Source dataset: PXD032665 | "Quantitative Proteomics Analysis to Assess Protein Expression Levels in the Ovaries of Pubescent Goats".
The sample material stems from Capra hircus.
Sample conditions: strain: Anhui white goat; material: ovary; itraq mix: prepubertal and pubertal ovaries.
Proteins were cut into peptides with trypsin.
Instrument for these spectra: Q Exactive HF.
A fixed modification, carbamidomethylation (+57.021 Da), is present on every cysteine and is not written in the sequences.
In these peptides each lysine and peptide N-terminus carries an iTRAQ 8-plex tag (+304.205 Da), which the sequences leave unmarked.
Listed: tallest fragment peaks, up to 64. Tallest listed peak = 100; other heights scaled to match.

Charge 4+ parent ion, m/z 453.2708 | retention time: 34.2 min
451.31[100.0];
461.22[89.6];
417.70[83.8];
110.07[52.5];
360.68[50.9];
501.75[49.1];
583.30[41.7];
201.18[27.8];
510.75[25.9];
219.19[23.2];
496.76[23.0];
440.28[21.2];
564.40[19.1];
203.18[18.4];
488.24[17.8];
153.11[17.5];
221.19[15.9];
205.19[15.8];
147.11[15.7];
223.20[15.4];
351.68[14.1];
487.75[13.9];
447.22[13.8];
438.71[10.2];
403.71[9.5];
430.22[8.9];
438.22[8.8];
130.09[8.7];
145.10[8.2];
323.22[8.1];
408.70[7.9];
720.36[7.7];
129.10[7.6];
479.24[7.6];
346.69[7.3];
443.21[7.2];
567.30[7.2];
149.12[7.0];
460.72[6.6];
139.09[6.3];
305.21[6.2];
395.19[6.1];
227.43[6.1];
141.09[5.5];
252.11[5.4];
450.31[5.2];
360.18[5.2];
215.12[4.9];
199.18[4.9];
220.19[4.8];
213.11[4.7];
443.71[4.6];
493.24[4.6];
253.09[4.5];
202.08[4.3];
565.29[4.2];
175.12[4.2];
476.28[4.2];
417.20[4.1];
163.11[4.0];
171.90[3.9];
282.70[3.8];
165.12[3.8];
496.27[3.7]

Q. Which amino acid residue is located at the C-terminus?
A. That is lysine (K).

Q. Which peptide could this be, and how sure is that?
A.
1. YDHNSVLLIK: 99%

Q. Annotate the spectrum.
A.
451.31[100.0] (y1);
461.22[89.6] (b5²⁺);
417.70[83.8] (b4²⁺);
110.07[52.5] (Imm-H);
360.68[50.9] (b3²⁺);
501.75[49.1] (b6-H2O²⁺);
583.30[41.7] (b2);
201.18[27.8] (?);
510.75[25.9] (b6²⁺);
219.19[23.2] (?);
496.76[23.0] (?);
440.28[21.2] (a1);
564.40[19.1] (y2);
203.18[18.4] (?);
488.24[17.8] (?);
153.11[17.5] (?);
221.19[15.9] (?);
205.19[15.8] (?);
147.11[15.7] (?);
223.20[15.4] (?);
351.68[14.1] (b3-H2O²⁺);
487.75[13.9] (?);
447.22[13.8] (?);
438.71[10.2] (?);
403.71[9.5] (?);
430.22[8.9] (?);
438.22[8.8] (?);
130.09[8.7] (?);
145.10[8.2] (?);
323.22[8.1] (?);
408.70[7.9] (b4-H2O²⁺);
720.36[7.7] (b3);
129.10[7.6] (?);
479.24[7.6] (?);
346.69[7.3] (?);
443.21[7.2] (?);
567.30[7.2] (b7²⁺);
149.12[7.0] (?);
460.72[6.6] (?);
139.09[6.3] (?);
305.21[6.2] (intact tag);
395.19[6.1] (?);
227.43[6.1] (?);
141.09[5.5] (?);
252.11[5.4] (?);
450.31[5.2] (?);
360.18[5.2] (?);
215.12[4.9] (?);
199.18[4.9] (?);
220.19[4.8] (?);
213.11[4.7] (?);
443.71[4.6] (?);
493.24[4.6] (?);
253.09[4.5] (internal DH);
202.08[4.3] (?);
565.29[4.2] (b2-H2O);
175.12[4.2] (?);
476.28[4.2] (?);
417.20[4.1] (?);
163.11[4.0] (?);
171.90[3.9] (?);
282.70[3.8] (y2²⁺);
165.12[3.8] (?);
496.27[3.7] (?)

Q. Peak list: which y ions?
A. y1 and y2.

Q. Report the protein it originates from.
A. Hemopexin (A0A8C2RCD5), residues 105 to 114; it is shared, with other genes numbering 2.